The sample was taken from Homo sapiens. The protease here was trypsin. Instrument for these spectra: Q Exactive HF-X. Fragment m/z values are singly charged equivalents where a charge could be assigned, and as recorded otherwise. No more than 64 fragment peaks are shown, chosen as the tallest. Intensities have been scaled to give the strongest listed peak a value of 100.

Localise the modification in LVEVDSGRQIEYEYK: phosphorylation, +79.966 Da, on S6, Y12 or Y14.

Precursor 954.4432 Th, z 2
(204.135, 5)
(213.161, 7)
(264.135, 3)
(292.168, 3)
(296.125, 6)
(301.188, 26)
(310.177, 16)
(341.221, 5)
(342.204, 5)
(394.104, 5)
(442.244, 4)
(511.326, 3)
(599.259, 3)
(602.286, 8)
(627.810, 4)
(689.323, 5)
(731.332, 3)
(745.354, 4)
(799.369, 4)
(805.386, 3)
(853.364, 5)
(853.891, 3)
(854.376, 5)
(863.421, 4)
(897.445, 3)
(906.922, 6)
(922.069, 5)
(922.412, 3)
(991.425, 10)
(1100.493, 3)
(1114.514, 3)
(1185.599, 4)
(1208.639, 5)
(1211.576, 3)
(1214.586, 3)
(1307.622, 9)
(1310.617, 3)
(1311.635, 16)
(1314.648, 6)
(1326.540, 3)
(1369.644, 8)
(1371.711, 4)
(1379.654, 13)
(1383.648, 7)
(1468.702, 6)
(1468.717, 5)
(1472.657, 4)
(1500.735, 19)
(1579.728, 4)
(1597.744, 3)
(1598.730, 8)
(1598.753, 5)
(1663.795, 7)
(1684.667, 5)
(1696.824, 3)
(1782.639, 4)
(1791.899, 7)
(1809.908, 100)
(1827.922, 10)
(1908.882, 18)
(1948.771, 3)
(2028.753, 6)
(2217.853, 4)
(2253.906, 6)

Assigned site S6: LVEVDS(ph)GRQIEYEYK. Ion evidence (y4 at 602.286, y5 at 731.332 and y9 at 1185.599) fits S6, not Y12. For y2 at 310.177, y4 at 602.286 and b13 at 1598.730, S6 gives a match and placement on Y14 gives none.

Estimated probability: 0.99
Annotation: 310.177 y2 | 602.286 y4 | 731.332 y5 | 1185.599 y9 | 213.161 b2 | 342.204 b3 | 1598.730 b13 | 292.168 y2-H2O | 627.810 y10-H3PO4^2 | 1369.644 y11-H3PO4 | 1468.702 y12-H3PO4 | 1597.744 y13-H3PO4 | 1696.824 y14-H3PO4 | 1208.639 b11-H3PO4 | 1371.711 b12-H3PO4 | 1500.735 b13-H3PO4 | 1663.795 b14-H3PO4 | 1598.753 y13-H3PO4 iso1